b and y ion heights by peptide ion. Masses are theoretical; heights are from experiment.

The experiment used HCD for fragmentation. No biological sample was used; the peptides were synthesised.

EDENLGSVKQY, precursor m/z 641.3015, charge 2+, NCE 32
* 182.08 -> 50 [y1]
* 245.08 -> 53 [b2]
* 310.14 -> 32 [y2]
* 374.12 -> 15 [b3]
* 438.23 -> 87 [y3]
* 488.16 -> 21 [b4]
* 537.30 -> 14 [y4]
* 601.25 -> 24 [b5]
* 624.34 -> 11 [y5]
* 681.36 -> 100 [y6]
* 794.44 -> 23 [y7]
* 908.48 -> 17 [y8]
* 1037.53 -> 8 [y9]
* 1100.52 -> 6 [b10]

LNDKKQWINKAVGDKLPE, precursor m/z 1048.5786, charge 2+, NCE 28
* 228.13 -> 1 [b2]
* 245.11 -> 20 [y2]
* 343.16 -> 3 [b3]
* 358.20 -> 4 [y3]
* 486.29 -> 5 [y4]
* 599.35 -> 6 [b5]
* 658.34 -> 4 [y6]
* 719.91 -> 4 [b12++]
* 727.41 -> 6 [b6]
* 748.42 -> 1 [b13++]
* 757.41 -> 2 [y7]
* 805.94 -> 5 [b14++]
* 828.45 -> 3 [y8]
* 869.98 -> 21 [b15++]
* 913.49 -> 4 [b7]
* 926.53 -> 100 [b16++]
* 935.02 -> 1 [y16++]
* 956.54 -> 1 [y9]
* 1026.57 -> 5 [b8]
* 1070.58 -> 4 [y10]
* 1140.62 -> 2 [b9]
* 1183.67 -> 2 [y11]
* 1268.71 -> 4 [b10]
* 1339.75 -> 2 [b11]
* 1369.75 -> 3 [y12]
* 1438.82 -> 4 [b12]
* 1497.81 -> 2 [y13]
* 1610.86 -> 3 [b14]
* 1625.90 -> 2 [y14]
* 1738.96 -> 1 [b15]
* 1852.04 -> 2 [b16]

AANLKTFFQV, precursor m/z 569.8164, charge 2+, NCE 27
* 118.09 -> 30 [y1]
* 143.08 -> 57 [b2]
* 246.14 -> 43 [y2]
* 257.12 -> 59 [b3]
* 370.21 -> 28 [b4]
* 373.71 -> 3 [b7++]
* 393.21 -> 11 [y3]
* 447.25 -> 24 [b8++]
* 498.30 -> 7 [b5]
* 511.28 -> 22 [b9++]
* 599.35 -> 11 [b6]
* 746.42 -> 57 [b7]
* 769.42 -> 41 [y6]
* 882.51 -> 14 [y7]
* 893.49 -> 100 [b8]
* 996.55 -> 27 [y8]
* 1021.55 -> 27 [b9]

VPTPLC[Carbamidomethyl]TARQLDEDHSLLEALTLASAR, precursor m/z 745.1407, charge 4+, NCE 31
* 175.12 -> 10 [y1]
* 197.13 -> 32 [b2]
* 246.16 -> 1 [y2]
* 298.18 -> 25 [b3]
* 309.68 -> 3 [y6++]
* 333.19 -> 20 [y3]
* 404.23 -> 58 [y4]
* 508.31 -> 1 [b5]
* 517.31 -> 54 [y5]
* 578.61 -> 6 [b15+++]
* 607.62 -> 24 [b16+++]
* 618.36 -> 100 [y6]
* 645.32 -> 21 [b17+++]
* 676.85 -> 3 [b12++]
* 683.01 -> 8 [b18+++]
* 691.39 -> 6 [y13++]
* 726.03 -> 28 [b19+++]
* 731.44 -> 54 [y7]
* 741.37 -> 14 [b13++]
* 749.71 -> 28 [b20+++]
* 798.89 -> 6 [b14++]
* 802.48 -> 58 [y8]
* 821.08 -> 3 [b22+++]
* 867.42 -> 7 [b15++]
* 882.46 -> 3 [b24+++]
* 894.13 -> 63 [y24+++]
* 910.93 -> 7 [b16++]
* 927.81 -> 24 [y25+++]
* 931.52 -> 73 [y9]
* 960.16 -> 14 [y26+++]
* 967.48 -> 6 [b17++]
* 1024.02 -> 4 [b18++]
* 1044.60 -> 42 [y10]
* 1088.54 -> 6 [b19++]
* 1124.06 -> 11 [b20++]
* 1157.69 -> 14 [y11]
* 1244.72 -> 10 [y12]

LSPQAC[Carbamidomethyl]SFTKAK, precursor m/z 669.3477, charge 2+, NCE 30
* 147.11 -> 2 [y1]
* 201.12 -> 3 [b2]
* 218.15 -> 3 [y2]
* 447.29 -> 1 [y4]
* 520.76 -> 2 [y9++]
* 560.78 -> 4 [b10++]
* 569.29 -> 100 [y10++]
* 612.81 -> 13 [y11++]
* 681.39 -> 3 [y6]
* 841.42 -> 6 [y7]
* 912.46 -> 13 [y8]
* 1040.52 -> 3 [y9]
* 1137.57 -> 7 [y10]